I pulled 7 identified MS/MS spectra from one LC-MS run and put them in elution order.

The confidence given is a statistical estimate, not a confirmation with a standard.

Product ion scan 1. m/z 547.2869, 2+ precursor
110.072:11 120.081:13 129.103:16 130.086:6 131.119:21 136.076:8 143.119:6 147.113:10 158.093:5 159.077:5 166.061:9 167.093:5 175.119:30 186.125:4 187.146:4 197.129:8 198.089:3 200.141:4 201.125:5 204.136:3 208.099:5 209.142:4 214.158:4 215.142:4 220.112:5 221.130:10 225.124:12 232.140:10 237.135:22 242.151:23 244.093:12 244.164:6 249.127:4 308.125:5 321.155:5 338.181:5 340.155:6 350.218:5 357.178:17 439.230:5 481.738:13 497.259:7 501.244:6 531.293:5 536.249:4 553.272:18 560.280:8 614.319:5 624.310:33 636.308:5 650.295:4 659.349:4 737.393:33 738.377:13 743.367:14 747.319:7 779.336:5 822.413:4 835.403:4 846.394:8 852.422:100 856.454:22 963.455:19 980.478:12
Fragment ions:
175.119  y1 +R
338.181  y2 +Y
439.230  y3 +T
553.272  y4 +N
624.310  y5 +A
737.393  y6 +L
852.422  y7 +D
980.478  y8 +Q
242.151  b2 +LQ
357.178  b3 +D
158.093  y1-NH3
321.155  y2-NH3
536.249  y4-NH3
835.403  y7-NH3
963.455  y8-NH3
481.738  y8-H2O++
225.124  b2-NH3
738.377  b7-H2O
214.158  a2
244.093  QD internal
136.076  Imm-Y
Candidates:
- LQDLANTYR (confidence 99%)

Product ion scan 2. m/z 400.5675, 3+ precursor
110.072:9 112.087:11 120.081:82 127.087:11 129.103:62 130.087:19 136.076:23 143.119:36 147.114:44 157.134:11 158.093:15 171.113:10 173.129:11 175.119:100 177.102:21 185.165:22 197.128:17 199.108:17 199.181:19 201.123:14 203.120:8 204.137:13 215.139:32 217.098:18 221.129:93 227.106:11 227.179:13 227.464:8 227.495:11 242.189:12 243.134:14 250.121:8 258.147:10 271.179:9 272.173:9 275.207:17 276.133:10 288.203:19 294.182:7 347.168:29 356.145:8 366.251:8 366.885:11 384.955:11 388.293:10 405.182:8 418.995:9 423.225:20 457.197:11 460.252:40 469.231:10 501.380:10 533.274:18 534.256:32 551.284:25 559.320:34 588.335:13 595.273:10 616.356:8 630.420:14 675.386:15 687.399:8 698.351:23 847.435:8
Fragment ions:
147.114  y1 +K
275.207  y2 +K
388.293  y3 +I
501.380  y4 +I
630.420  y5 +E
366.885  y9+++
199.108  b2 +TP
457.197  b4 +EE
129.103  y1-H2O
130.087  y1-NH3
171.113  a2
Candidates:
- TPEEIEIIKK (confidence 90%)

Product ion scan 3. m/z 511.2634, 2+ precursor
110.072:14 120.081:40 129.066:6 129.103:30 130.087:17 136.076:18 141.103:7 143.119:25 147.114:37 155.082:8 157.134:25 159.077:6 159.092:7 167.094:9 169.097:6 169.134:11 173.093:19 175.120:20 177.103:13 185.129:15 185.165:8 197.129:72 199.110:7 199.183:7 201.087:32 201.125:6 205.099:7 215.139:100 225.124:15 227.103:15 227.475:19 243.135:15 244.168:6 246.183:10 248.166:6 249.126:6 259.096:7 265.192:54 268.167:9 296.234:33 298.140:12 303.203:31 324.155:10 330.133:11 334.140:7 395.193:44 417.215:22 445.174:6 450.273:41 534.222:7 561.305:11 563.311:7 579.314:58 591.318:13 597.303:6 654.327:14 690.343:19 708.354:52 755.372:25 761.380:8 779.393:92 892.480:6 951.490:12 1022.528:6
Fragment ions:
147.114  y1 +K
246.183  y2 +V
303.203  y3 +G
450.273  y4 +F
579.314  y5 +E
708.354  y6 +E
779.393  y7 +A
892.480  y8 +L
243.135  b2 +EL
129.103  y1-H2O
130.087  y1-NH3
561.305  y5-H2O
690.343  y6-H2O
761.380  y7-H2O
225.124  b2-H2O
215.139  a2
157.134  LA-CO internal
173.093  AE-CO internal
177.103  FG-CO internal
185.129  LA internal
201.087  AE internal
205.099  FG internal
259.096  EE internal
330.133  AEE internal
334.140  EFG internal
120.081  Imm-F
Candidates:
- ELAEEFGVK (confidence 99%)

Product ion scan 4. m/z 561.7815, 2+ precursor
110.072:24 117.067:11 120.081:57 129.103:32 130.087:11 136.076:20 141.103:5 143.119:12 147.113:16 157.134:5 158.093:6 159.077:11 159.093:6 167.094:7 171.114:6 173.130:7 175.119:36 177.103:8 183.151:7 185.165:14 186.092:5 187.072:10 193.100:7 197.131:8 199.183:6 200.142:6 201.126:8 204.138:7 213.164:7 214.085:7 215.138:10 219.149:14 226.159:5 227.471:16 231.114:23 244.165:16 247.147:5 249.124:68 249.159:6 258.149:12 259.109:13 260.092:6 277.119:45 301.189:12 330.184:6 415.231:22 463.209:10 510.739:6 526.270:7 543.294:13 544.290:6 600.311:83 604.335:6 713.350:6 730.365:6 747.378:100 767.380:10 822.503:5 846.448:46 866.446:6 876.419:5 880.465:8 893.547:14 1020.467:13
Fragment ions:
147.113  y1 +K
244.165  y2 +P
301.189  y3 +G
415.231  y5 +GG
543.294  y6 +Q
600.311  y7 +G
747.378  y8 +F
846.448  y9 +V
277.119  b2 +EF
129.103  y1-H2O
130.087  y1-NH3
526.270  y6-NH3
259.109  b2-H2O
249.124  a2
219.149  FV-CO internal
247.147  FV internal
120.081  Imm-F
Candidates:
- EFVFGQGGGPK (confidence 99%)

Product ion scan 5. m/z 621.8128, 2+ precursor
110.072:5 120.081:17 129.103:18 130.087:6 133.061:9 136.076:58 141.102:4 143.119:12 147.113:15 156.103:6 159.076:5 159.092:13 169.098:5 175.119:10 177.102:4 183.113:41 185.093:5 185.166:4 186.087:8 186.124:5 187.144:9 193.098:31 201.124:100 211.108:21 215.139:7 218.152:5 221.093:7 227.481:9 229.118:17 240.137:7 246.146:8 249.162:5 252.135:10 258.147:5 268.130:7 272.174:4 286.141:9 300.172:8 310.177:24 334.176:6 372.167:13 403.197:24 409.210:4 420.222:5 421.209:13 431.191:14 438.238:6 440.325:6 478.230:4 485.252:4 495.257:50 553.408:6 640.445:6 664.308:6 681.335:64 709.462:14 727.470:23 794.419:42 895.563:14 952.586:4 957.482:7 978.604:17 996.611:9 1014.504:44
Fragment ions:
147.113  y1 +K
310.177  y2 +Y
438.238  y3 +Q
495.257  y4 +G
681.335  y5 +W
794.419  y6 +L
957.482  y7 +Y
1014.504  y8 +G
229.118  b2 +EV
286.141  b3 +G
129.103  y1-H2O
130.087  y1-NH3
420.222  y3-H2O
421.209  y3-NH3
478.230  y4-NH3
664.308  y5-NH3
211.108  b2-H2O
268.130  b3-H2O
431.191  b4-H2O
201.124  a2
258.147  a3
186.087  GQ internal
193.098  GY-CO internal
221.093  GY internal
272.174  LW-CO internal
300.172  LW internal
334.176  GYL internal
372.167  WGQ internal
485.252  LWGQ internal
136.076  Imm-Y
159.092  Imm-W
Candidates:
- EVGYLWGQYK (confidence 99%)

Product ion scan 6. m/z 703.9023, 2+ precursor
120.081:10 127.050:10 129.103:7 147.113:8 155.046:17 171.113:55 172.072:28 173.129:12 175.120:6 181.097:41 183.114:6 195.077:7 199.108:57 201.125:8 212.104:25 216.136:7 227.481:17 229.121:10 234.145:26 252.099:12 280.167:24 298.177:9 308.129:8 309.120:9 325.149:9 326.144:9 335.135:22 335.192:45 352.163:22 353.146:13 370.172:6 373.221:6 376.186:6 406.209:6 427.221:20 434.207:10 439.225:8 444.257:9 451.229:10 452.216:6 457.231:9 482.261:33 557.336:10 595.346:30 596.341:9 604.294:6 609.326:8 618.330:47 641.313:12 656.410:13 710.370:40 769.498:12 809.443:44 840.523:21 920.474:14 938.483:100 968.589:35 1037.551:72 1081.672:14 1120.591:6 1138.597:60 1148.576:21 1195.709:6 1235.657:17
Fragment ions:
175.120  y1 +R
373.221  y3 +PT
444.257  y4 +A
557.336  y5 +I
656.410  y6 +V
769.498  y7 +L
840.523  y8 +A
968.589  y9 +Q
1081.672  y10 +I
1195.709  y11 +N
212.104  b2 +NP
326.144  b3 +N
439.225  b4 +I
195.077  b2-NH3
309.120  b3-NH3
Candidates:
- NPNIQALVIAPTR (confidence 90%)

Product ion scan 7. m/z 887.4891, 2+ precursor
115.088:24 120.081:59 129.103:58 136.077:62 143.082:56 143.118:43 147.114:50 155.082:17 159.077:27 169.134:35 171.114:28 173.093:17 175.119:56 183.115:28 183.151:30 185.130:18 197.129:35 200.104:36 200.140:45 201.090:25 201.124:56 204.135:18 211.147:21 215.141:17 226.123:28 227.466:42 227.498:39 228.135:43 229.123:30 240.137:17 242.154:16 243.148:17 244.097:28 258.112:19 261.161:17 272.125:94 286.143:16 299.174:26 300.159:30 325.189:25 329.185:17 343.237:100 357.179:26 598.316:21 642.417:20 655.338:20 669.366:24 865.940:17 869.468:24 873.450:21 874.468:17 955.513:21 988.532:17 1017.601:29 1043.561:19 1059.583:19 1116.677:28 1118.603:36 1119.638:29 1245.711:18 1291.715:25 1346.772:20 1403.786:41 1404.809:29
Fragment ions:
147.114  y1 +K
343.237  y3 +PV
642.417  y6 +SLV
1017.601  y9 +DLF
1116.677  y10 +V
1245.711  y11 +E
1346.772  y12 +T
1403.786  y13 +G
143.082  b2 +AA
272.125  b3 +E
129.103  y1-H2O
115.088  a2
286.143  EVG internal
300.159  AEV internal
357.179  AEVG internal
120.081  Imm-F
Candidates:
- AAEVGTEVDLFSLVPVK (confidence 99%)

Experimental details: The digest was prepared with trypsin. Precursors were fragmented using HCD; instrument: Q Exactive HF.